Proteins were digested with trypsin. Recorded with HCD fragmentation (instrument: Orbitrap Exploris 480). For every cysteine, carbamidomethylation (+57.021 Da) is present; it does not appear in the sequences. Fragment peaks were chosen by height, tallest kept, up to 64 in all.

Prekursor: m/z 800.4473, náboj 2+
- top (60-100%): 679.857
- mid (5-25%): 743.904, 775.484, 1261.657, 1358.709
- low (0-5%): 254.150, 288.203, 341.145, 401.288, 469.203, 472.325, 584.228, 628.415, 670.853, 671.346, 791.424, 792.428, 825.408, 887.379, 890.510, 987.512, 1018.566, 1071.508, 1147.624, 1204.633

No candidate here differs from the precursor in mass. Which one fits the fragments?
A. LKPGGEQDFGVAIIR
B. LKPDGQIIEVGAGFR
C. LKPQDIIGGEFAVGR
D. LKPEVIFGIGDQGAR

A; LKPGGEQDFGVAIIR.

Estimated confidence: confident
Interpreted peaks: y2 (288.203) | internal PGGE (341.145) | y3 (401.288) | internal PGGEQ (469.203) | y4 (472.325) | internal PGGEQD (584.228) | y6 (628.415) | y13-H2O++ (670.853) | y13-NH3++ (671.346) | y13++ (679.857) | y14++ (743.904) | y7 (775.484) | b8 (825.408) | y8 (890.510) | y9 (1018.566) | y11 (1204.633) | y12 (1261.657) | y13 (1358.709)